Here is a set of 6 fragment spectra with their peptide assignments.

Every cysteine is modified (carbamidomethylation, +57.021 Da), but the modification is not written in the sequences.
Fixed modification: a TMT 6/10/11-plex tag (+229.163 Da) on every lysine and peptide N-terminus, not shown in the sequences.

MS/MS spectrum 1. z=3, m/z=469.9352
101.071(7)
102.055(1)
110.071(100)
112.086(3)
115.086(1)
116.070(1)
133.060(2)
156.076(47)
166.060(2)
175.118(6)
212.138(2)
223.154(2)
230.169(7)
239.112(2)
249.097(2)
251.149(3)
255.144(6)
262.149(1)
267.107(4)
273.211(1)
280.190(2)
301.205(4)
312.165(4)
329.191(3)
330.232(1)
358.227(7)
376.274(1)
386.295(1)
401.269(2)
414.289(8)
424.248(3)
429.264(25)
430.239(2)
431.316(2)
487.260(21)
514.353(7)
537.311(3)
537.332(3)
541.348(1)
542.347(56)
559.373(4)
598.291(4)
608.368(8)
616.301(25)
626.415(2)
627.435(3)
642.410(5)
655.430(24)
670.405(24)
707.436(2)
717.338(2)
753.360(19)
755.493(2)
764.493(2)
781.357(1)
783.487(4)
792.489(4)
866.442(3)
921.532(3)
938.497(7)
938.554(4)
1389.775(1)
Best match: QALLHEGTGPR, almost certain
Fragment ions:
101.071(7) = imm(Q)
102.055(1) = imm(E)
110.071(100) = imm(H)
112.086(3) = imm(R-NH3)
115.086(1) = ?
116.070(1) = ?
133.060(2) = ?
156.076(47) = ?
166.060(2) = ?
175.118(6) = y1
212.138(2) = ?
223.154(2) = LH-CO internal
230.169(7) = intact tag
239.112(2) = HE-CO internal
249.097(2) = HE-H2O internal
251.149(3) = LH internal
255.144(6) = y2-NH3
262.149(1) = ?
267.107(4) = HE internal
273.211(1) = ?
280.190(2) = ?
301.205(4) = ?
312.165(4) = y3-NH3
329.191(3) = y3
330.232(1) = a1
358.227(7) = b1
376.274(1) = ?
386.295(1) = ?
401.269(2) = a2
414.289(8) = ?
424.248(3) = ?
429.264(25) = b2
430.239(2) = y4
431.316(2) = ?
487.260(21) = y5
514.353(7) = a3
537.311(3) = ?
537.332(3) = ?
541.348(1) = ?
542.347(56) = b3
559.373(4) = ?
598.291(4) = y6-H2O
608.368(8) = ?
616.301(25) = y6
626.415(2) = ?
627.435(3) = a4
642.410(5) = ?
655.430(24) = b4
670.405(24) = ?
707.436(2) = ?
717.338(2) = ?
753.360(19) = y7
755.493(2) = ?
764.493(2) = a5
781.357(1) = ?
783.487(4) = ?
792.489(4) = b5
866.442(3) = y8
921.532(3) = b6
938.497(7) = ?
938.554(4) = ?
1389.775(1) = ?

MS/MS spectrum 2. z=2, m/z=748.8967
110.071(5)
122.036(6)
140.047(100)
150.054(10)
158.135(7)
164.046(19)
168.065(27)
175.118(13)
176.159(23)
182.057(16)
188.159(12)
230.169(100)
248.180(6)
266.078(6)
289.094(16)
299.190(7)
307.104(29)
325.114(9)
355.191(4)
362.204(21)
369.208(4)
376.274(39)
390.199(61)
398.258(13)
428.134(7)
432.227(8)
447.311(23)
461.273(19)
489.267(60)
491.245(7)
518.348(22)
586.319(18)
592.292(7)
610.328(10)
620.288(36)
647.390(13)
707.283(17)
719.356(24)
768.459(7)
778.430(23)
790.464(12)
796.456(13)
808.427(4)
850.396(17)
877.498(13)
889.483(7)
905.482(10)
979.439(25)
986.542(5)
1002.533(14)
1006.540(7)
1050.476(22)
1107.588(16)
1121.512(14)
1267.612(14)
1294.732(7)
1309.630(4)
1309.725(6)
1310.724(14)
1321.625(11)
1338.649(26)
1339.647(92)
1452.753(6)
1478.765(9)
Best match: CTEVMEAAK, almost certain
Fragment ions:
110.071(5) = ?
122.036(6) = ?
140.047(100) = ?
150.054(10) = ?
158.135(7) = ?
164.046(19) = ?
168.065(27) = ?
175.118(13) = ?
176.159(23) = ?
182.057(16) = ?
188.159(12) = ?
230.169(100) = intact tag
248.180(6) = ?
266.078(6) = ?
289.094(16) = ?
299.190(7) = ?
307.104(29) = ?
325.114(9) = ?
355.191(4) = ?
362.204(21) = a1
369.208(4) = ?
376.274(39) = y1
390.199(61) = b1
398.258(13) = ?
428.134(7) = ?
432.227(8) = ?
447.311(23) = y2
461.273(19) = ?
489.267(60) = ?
491.245(7) = b2
518.348(22) = y3
586.319(18) = ?
592.292(7) = a3
610.328(10) = ?
620.288(36) = b3
647.390(13) = y4
707.283(17) = ?
719.356(24) = b4
768.459(7) = ?
778.430(23) = y5
790.464(12) = ?
796.456(13) = ?
808.427(4) = ?
850.396(17) = b5
877.498(13) = y6
889.483(7) = ?
905.482(10) = ?
979.439(25) = b6
986.542(5) = ?
1002.533(14) = ?
1006.540(7) = y7
1050.476(22) = b7
1107.588(16) = y8
1121.512(14) = b8
1267.612(14) = ?
1294.732(7) = ?
1309.630(4) = ?
1309.725(6) = ?
1310.724(14) = ?
1321.625(11) = ?
1338.649(26) = ?
1339.647(92) = ?
1452.753(6) = ?
1478.765(9) = ?

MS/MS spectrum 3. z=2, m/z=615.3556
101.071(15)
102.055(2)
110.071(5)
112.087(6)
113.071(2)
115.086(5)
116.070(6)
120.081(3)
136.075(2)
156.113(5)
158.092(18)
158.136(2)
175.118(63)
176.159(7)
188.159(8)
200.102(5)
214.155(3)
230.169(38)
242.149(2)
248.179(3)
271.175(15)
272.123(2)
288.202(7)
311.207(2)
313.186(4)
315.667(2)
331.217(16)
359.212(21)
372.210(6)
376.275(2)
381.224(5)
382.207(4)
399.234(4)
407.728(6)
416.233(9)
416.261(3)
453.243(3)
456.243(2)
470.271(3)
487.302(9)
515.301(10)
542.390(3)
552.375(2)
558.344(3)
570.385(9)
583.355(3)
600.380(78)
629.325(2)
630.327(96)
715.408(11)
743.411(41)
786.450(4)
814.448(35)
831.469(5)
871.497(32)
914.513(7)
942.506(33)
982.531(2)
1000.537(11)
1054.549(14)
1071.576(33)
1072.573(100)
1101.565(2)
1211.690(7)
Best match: EGVDLAQLR, almost certain
Fragment ions:
101.071(15) = imm(Q)
102.055(2) = imm(E)
110.071(5) = ?
112.087(6) = imm(R-NH3)
113.071(2) = ?
115.086(5) = ?
116.070(6) = ?
120.081(3) = ?
136.075(2) = ?
156.113(5) = ?
158.092(18) = y1-NH3
158.136(2) = ?
175.118(63) = y1
176.159(7) = ?
188.159(8) = ?
200.102(5) = AQ internal
214.155(3) = QL-CO internal
230.169(38) = intact tag
242.149(2) = QL internal
248.179(3) = ?
271.175(15) = y2-NH3
272.123(2) = GVD internal
288.202(7) = y2
311.207(2) = ?
313.186(4) = LAQ internal
315.667(2) = ?
331.217(16) = a1
359.212(21) = b1
372.210(6) = ?
376.275(2) = ?
381.224(5) = ?
382.207(4) = ?
399.234(4) = y3-NH3
407.728(6) = ?
416.233(9) = b2
416.261(3) = y3
453.243(3) = ?
456.243(2) = ?
470.271(3) = y4-NH3
487.302(9) = y4
515.301(10) = b3
542.390(3) = ?
552.375(2) = ?
558.344(3) = ?
570.385(9) = ?
583.355(3) = y5-NH3
600.380(78) = y5
629.325(2) = ?
630.327(96) = b4
715.408(11) = y6
743.411(41) = b5
786.450(4) = a6
814.448(35) = b6
831.469(5) = ?
871.497(32) = y8
914.513(7) = a7
942.506(33) = b7
982.531(2) = ?
1000.537(11) = ?
1054.549(14) = ?
1071.576(33) = ?
1072.573(100) = ?
1101.565(2) = ?
1211.690(7) = ?

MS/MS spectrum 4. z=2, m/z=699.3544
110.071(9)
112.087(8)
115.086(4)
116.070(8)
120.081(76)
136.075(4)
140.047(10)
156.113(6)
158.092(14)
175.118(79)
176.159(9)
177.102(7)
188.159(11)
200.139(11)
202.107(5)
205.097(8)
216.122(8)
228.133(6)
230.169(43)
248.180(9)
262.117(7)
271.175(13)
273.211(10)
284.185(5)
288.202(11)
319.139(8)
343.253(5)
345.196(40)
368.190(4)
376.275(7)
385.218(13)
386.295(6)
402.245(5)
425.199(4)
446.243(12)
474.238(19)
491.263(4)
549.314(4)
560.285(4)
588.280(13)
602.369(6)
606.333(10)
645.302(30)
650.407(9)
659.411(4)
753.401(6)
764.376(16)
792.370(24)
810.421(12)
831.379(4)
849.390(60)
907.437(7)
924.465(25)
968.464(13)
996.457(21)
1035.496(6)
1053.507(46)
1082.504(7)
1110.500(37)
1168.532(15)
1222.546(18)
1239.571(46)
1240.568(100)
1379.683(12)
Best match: DENGFGFNIR, almost certain
Fragment ions:
110.071(9) = ?
112.087(8) = imm(R-NH3)
115.086(4) = ?
116.070(8) = ?
120.081(76) = imm(F)
136.075(4) = ?
140.047(10) = ?
156.113(6) = ?
158.092(14) = y1-NH3
175.118(79) = y1
176.159(9) = ?
177.102(7) = GF-CO internal
188.159(11) = ?
200.139(11) = NI-CO internal
202.107(5) = ?
205.097(8) = GF internal
216.122(8) = ?
228.133(6) = NI internal
230.169(43) = intact tag
248.180(9) = ?
262.117(7) = FN internal
271.175(13) = y2-NH3
273.211(10) = ?
284.185(5) = ?
288.202(11) = y2
319.139(8) = NGF internal
343.253(5) = ?
345.196(40) = b1
368.190(4) = ?
376.275(7) = ?
385.218(13) = y3-NH3
386.295(6) = ?
402.245(5) = y3
425.199(4) = ?
446.243(12) = a2
474.238(19) = b2
491.263(4) = ?
549.314(4) = y4
560.285(4) = a3
588.280(13) = b3
602.369(6) = ?
606.333(10) = y5
645.302(30) = b4
650.407(9) = ?
659.411(4) = ?
753.401(6) = y6
764.376(16) = a5
792.370(24) = b5
810.421(12) = y7
831.379(4) = b6-H2O
849.390(60) = b6
907.437(7) = y8-NH3
924.465(25) = y8
968.464(13) = a7
996.457(21) = b7
1035.496(6) = y9-H2O
1053.507(46) = y9
1082.504(7) = a8
1110.500(37) = b8
1168.532(15) = ?
1222.546(18) = ?
1239.571(46) = ?
1240.568(100) = ?
1379.683(12) = ?

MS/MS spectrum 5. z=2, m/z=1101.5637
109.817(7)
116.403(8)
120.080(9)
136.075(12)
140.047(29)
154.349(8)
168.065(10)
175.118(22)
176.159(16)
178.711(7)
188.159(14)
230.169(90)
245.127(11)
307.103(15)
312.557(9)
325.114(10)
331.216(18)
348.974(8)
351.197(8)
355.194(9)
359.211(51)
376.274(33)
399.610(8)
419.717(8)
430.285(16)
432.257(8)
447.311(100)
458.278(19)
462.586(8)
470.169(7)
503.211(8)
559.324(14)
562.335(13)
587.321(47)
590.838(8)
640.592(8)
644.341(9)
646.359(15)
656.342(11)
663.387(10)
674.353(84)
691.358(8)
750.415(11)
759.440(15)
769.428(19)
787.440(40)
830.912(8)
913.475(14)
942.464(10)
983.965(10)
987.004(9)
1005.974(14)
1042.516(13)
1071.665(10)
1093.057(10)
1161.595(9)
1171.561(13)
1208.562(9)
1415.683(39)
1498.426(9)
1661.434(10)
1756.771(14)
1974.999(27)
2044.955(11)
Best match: EVESLPFEEYSTDAK, almost certain
Fragment ions:
109.817(7) = ?
116.403(8) = ?
120.080(9) = imm(F)
136.075(12) = imm(Y)
140.047(29) = ?
154.349(8) = ?
168.065(10) = ?
175.118(22) = ?
176.159(16) = ?
178.711(7) = ?
188.159(14) = ?
230.169(90) = intact tag
245.127(11) = PF internal
307.103(15) = ?
312.557(9) = ?
325.114(10) = ?
331.216(18) = a1
348.974(8) = ?
351.197(8) = ?
355.194(9) = ?
359.211(51) = b1
376.274(33) = y1
399.610(8) = ?
419.717(8) = ?
430.285(16) = a2
432.257(8) = ?
447.311(100) = y2
458.278(19) = b2
462.586(8) = ?
470.169(7) = ?
503.211(8) = PFEE internal
559.324(14) = a3
562.335(13) = y3
587.321(47) = b3
590.838(8) = ?
640.592(8) = ?
644.341(9) = ?
646.359(15) = y4-NH3
656.342(11) = b4-H2O
663.387(10) = y4
674.353(84) = b4
691.358(8) = ?
750.415(11) = y5
759.440(15) = a5
769.428(19) = b5-H2O
787.440(40) = b5
830.912(8) = ?
913.475(14) = y6
942.464(10) = ?
983.965(10) = ?
987.004(9) = ?
1005.974(14) = ?
1042.516(13) = y7
1071.665(10) = ?
1093.057(10) = ?
1161.595(9) = ?
1171.561(13) = y8
1208.562(9) = ?
1415.683(39) = y10
1498.426(9) = ?
1661.434(10) = ?
1756.771(14) = ?
1974.999(27) = ?
2044.955(11) = ?

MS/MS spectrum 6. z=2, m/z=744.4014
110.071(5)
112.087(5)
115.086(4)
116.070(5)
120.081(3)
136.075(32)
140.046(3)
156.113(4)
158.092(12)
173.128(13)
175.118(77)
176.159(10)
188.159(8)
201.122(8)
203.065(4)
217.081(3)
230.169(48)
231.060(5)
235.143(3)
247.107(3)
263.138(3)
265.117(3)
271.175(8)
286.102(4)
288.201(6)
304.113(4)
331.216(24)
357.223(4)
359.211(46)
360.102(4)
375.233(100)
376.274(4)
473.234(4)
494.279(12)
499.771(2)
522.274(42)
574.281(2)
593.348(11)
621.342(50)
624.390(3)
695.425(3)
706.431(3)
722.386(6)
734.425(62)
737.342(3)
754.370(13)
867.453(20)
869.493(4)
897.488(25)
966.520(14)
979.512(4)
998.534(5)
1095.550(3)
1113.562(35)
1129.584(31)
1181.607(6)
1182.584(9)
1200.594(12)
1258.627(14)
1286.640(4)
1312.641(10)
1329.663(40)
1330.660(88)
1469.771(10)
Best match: EYVLYTDSIR, almost certain
Fragment ions:
110.071(5) = ?
112.087(5) = imm(R-NH3)
115.086(4) = ?
116.070(5) = ?
120.081(3) = ?
136.075(32) = imm(Y)
140.046(3) = ?
156.113(4) = ?
158.092(12) = y1-NH3
173.128(13) = SI-CO internal
175.118(77) = y1
176.159(10) = ?
188.159(8) = ?
201.122(8) = SI internal
203.065(4) = DS internal
217.081(3) = TD internal
230.169(48) = intact tag
231.060(5) = ?
235.143(3) = YV-CO internal
247.107(3) = YT-H2O internal
263.138(3) = YV internal
265.117(3) = YT internal
271.175(8) = y2-NH3
286.102(4) = TDS-H2O internal
288.201(6) = y2
304.113(4) = TDS internal
331.216(24) = a1
357.223(4) = y3-H2O
359.211(46) = b1
360.102(4) = ?
375.233(100) = y3
376.274(4) = ?
473.234(4) = y4-NH3
494.279(12) = a2
499.771(2) = ?
522.274(42) = b2
574.281(2) = y5-NH3
593.348(11) = a3
621.342(50) = b3
624.390(3) = ?
695.425(3) = ?
706.431(3) = a4
722.386(6) = ?
734.425(62) = b4
737.342(3) = y6-NH3
754.370(13) = y6
867.453(20) = y7
869.493(4) = a5
897.488(25) = b5
966.520(14) = y8
979.512(4) = ?
998.534(5) = b6
1095.550(3) = b7-H2O
1113.562(35) = b7
1129.584(31) = y9
1181.607(6) = ?
1182.584(9) = b8-H2O
1200.594(12) = b8
1258.627(14) = ?
1286.640(4) = ?
1312.641(10) = ?
1329.663(40) = ?
1330.660(88) = ?
1469.771(10) = ?

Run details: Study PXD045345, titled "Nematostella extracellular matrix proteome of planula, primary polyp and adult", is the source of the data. Sampled organism(s): Nematostella vectensis. Peptides were produced with trypsin as the protease. Instrument for these spectra: Q Exactive.